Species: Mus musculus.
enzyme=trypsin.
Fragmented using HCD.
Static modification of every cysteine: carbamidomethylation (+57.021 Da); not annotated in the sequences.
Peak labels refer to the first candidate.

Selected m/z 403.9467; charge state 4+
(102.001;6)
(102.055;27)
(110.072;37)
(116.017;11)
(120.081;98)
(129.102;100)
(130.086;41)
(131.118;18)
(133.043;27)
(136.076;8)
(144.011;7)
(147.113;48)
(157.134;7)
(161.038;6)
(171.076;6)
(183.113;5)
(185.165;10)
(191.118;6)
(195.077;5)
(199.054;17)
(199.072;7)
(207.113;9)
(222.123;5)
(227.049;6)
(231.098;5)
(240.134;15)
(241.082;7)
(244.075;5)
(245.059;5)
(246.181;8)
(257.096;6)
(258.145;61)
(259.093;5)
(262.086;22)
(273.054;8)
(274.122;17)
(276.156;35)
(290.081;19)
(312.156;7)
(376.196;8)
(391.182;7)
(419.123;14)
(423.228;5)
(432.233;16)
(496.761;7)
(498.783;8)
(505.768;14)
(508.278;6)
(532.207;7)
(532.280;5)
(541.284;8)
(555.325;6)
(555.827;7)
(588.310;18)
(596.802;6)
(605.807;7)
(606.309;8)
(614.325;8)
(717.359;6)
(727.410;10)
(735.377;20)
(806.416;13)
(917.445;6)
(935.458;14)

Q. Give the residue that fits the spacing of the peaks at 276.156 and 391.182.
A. Taking the difference yields 115.026, in agreement with aspartate (D), residue mass 115.027.

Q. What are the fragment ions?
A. 102.055 = immonium E | 120.081 = immonium F | 129.102 = y1-18 | 130.086 = y1-17 | 133.043 = immonium C(cam) | 147.113 = y1 | 231.098 = int EE-28 | 241.082 = int EE-18 | 258.145 = y2-18 | 259.093 = int EE | 262.086 = int CE-28 | 274.122 = b2 | 276.156 = y2 | 290.081 = int CE | 391.182 = y3 | 419.123 = int CEE | 423.228 = y7-18^2+ | 432.233 = y7^2+ | 496.761 = y8-18^2+ | 505.768 = y8^2+ | 532.207 = b4 | 532.280 = y9-18^2+ | 541.284 = y9^2+ | 596.802 = y10-18^2+ | 605.807 = y10^2+ | 606.309 = y5

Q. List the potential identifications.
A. ICEEAFTRSKDEK, 99%

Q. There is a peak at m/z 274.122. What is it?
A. The signal at m/z 274.122 is annotated b2: the first 2 residues (IC), charge 1+.

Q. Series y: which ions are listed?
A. y1, y2, y3, y5, y7, y8, y9 and y10.

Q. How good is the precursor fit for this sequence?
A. Against the calculated m/z of 403.9463, the error is +0.9 ppm.

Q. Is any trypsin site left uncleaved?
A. Missed sites: 2, after R8 and K10.